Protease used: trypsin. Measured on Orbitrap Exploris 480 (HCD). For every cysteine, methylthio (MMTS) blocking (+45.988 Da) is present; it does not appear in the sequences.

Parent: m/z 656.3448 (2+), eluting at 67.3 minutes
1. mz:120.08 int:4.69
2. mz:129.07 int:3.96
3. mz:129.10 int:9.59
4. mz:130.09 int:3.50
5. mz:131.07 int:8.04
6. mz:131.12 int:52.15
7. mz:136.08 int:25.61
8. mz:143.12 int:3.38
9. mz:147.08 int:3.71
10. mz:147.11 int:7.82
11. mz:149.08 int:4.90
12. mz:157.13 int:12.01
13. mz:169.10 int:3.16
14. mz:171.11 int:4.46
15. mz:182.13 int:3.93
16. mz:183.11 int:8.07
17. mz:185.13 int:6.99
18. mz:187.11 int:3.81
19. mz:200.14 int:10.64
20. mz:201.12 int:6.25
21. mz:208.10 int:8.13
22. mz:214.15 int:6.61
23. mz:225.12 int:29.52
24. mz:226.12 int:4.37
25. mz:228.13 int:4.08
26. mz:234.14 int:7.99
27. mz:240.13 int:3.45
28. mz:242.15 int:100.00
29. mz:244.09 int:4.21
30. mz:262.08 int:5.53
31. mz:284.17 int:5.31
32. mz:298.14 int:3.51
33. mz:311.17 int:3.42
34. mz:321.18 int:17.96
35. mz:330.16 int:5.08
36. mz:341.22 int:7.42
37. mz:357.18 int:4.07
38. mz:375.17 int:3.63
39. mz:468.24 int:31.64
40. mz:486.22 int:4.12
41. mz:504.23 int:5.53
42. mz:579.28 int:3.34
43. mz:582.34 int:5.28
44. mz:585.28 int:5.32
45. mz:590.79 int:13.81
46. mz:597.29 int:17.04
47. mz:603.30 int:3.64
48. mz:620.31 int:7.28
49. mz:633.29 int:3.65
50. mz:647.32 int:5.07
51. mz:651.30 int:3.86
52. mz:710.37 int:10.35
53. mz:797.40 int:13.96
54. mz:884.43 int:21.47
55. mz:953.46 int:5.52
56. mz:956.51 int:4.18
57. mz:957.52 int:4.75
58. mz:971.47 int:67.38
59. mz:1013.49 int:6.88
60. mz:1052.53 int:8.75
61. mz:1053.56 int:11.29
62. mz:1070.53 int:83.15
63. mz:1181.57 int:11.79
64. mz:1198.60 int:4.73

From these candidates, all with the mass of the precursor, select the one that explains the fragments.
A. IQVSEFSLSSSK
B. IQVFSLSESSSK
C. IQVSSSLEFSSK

C, namely IQVSSSLEFSSK. A count of matched b and y ions gives 9 for A, 8 for B and 13 for C.

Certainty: near certain
Ions assigned: {"F immonium": 120.08, "y1-H2O": 129.10, "y1-NH3": 130.09, "y1": 147.11, "internal VS-H2O": 169.10, "internal SL-H2O": 183.11, "internal VS": 187.11, "internal QV-CO": 200.14, "internal SL": 201.12, "a2": 214.15, "b2-NH3": 225.12, "internal QV": 228.13, "y2": 234.14, "b2": 242.15, "y3": 321.18, "internal SLE": 330.16, "b3": 341.22, "y4": 468.24, "y5-H2O": 579.28, "b6-NH3": 585.28, "y11-H2O 2+": 590.79, "y5": 597.29, "y6": 710.37, "y7": 797.40, "y8": 884.43, "y9-H2O": 953.46, "y9": 971.47, "y10-H2O": 1052.53, "y10": 1070.53, "y11-NH3": 1181.57, "y11": 1198.60}